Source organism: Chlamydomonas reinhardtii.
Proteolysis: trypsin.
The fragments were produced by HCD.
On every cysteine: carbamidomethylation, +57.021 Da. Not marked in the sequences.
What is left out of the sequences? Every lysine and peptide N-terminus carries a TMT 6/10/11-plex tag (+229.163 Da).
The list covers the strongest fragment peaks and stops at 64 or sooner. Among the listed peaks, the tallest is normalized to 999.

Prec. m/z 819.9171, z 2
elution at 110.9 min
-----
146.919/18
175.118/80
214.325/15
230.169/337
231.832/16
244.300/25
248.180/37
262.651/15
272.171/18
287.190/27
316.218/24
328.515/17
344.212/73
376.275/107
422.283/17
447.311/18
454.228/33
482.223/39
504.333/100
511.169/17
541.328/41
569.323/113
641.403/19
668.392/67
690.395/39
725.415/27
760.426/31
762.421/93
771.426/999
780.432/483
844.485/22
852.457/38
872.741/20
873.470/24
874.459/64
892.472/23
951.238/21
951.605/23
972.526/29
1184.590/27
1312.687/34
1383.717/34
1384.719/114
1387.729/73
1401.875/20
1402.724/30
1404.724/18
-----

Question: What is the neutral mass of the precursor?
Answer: From (m/z − 1.00728) × 2 we get 1637.820 Da.

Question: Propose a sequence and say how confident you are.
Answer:
  GGPGAVGGS[+79.9663]GEGAK [secure]

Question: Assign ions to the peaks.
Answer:
m/z 230.169: whole tag
m/z 287.190: b1
m/z 316.218: a2
m/z 344.212: b2
m/z 376.275: y1
m/z 447.311: y2
m/z 504.333: y3
m/z 541.328: a5
m/z 569.323: b5
m/z 668.392: b6
m/z 690.395: y5
m/z 725.415: b7
m/z 972.526: y9-H3PO4

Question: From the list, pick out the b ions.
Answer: b1, b2, b5, b6 and b7.

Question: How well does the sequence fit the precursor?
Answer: Computed m/z 819.9163, giving +1.0 ppm error.